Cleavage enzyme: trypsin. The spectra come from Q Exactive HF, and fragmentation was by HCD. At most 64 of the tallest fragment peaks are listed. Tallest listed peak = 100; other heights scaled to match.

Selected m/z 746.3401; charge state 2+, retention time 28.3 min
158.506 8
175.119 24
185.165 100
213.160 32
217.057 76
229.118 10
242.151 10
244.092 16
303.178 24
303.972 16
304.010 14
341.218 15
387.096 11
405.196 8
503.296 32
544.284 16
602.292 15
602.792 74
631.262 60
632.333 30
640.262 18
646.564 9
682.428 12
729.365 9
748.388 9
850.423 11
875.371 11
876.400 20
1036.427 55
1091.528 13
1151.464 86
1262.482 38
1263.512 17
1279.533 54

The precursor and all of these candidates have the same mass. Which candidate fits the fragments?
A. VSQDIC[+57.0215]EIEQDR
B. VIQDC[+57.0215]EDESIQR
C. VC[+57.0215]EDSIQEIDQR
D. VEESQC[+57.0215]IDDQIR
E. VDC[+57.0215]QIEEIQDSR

Answer: B

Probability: 0.99
Fragment assignments: y1 at 175.119, y2 at 303.178, y4 at 503.296, y5 at 632.333, y7 at 876.400, y8 at 1036.427, y9 at 1151.464, y10 at 1279.533, y10++ at 640.262, b2 at 213.160, b3 at 341.218, y6-H2O at 729.365, y10-NH3 at 1262.482, y10-H2O++ at 631.262, a2 at 185.165, int(IQ) at 242.151, int(QD) at 244.092